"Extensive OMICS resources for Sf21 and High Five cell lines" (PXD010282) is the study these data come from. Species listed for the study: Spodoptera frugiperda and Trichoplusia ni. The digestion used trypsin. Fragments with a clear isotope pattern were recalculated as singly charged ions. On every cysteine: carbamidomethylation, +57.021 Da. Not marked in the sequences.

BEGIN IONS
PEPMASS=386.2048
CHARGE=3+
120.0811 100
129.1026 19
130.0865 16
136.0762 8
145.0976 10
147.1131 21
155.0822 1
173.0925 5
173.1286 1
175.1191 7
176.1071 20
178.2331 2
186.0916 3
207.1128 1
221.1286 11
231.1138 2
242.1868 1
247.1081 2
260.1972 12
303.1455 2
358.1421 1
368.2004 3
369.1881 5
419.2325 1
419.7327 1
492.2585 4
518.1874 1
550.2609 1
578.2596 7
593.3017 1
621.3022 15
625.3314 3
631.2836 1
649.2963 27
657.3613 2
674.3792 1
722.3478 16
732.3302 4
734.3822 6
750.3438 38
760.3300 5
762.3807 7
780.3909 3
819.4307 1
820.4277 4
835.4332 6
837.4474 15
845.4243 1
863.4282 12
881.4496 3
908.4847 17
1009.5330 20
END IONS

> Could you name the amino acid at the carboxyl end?
Lysine, i.e. K.

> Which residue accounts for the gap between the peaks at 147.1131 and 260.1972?
Spacing 113.0841 -> leucine or isoleucine (L/I), residue mass 113.0841.

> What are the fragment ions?
imm. F (120.0811), y1-H2O (129.1026), y1-NH3 (130.0865), imm. Y (136.0762), TA-CO internal (145.0976), y1 (147.1131), TA-H2O internal (155.0822), TA internal (173.0925), a2 (221.1286), b2-H2O (231.1138), y2-H2O (242.1868), y2 (260.1972), TAYR internal (492.2585), YREE internal (578.2596), y5-NH3 (657.3613), y5 (674.3792), y6-H2O (819.4307), y6-NH3 (820.4277), y6 (837.4474), y7 (908.4847), y8 (1009.5330)

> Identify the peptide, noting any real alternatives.
FTAYREELK
Estimated probability: 0.99
Other possibilities: -

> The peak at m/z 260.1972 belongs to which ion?
The peak at m/z 260.1972 comes from y2, that is, the last 2 residues (LK), charge 1+.

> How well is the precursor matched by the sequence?
The computed m/z is 386.2048; the error is therefore +0.1 ppm.